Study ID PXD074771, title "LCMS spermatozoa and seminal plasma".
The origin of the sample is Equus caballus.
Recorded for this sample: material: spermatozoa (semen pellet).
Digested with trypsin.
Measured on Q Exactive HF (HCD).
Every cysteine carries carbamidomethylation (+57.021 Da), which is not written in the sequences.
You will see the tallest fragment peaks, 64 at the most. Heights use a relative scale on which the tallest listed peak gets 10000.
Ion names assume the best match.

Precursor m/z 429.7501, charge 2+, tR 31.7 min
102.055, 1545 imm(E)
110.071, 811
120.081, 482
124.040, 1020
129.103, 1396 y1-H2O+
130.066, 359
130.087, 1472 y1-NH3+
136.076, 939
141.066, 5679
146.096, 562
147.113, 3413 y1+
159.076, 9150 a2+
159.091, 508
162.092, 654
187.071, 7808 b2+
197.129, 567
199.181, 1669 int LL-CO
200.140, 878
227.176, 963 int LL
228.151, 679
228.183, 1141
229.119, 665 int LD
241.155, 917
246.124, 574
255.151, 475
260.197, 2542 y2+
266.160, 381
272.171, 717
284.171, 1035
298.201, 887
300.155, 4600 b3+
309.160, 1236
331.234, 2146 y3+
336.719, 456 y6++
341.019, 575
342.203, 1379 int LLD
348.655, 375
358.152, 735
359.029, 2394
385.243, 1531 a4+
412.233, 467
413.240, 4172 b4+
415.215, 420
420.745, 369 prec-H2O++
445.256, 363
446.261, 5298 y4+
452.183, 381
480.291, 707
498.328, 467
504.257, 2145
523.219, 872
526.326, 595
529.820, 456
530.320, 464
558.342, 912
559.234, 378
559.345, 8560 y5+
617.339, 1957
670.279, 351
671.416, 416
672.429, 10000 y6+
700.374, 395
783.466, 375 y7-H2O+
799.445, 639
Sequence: GELLDAIK (prob. 0.99)
Modified residues: none
Elemental formula: C38H67N9O13
Matched intensity: 65%
Bond coverage: 6 of 7
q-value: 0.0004
Neutral mass: 857.486 Da
Residues the ladder does not order: G1-E2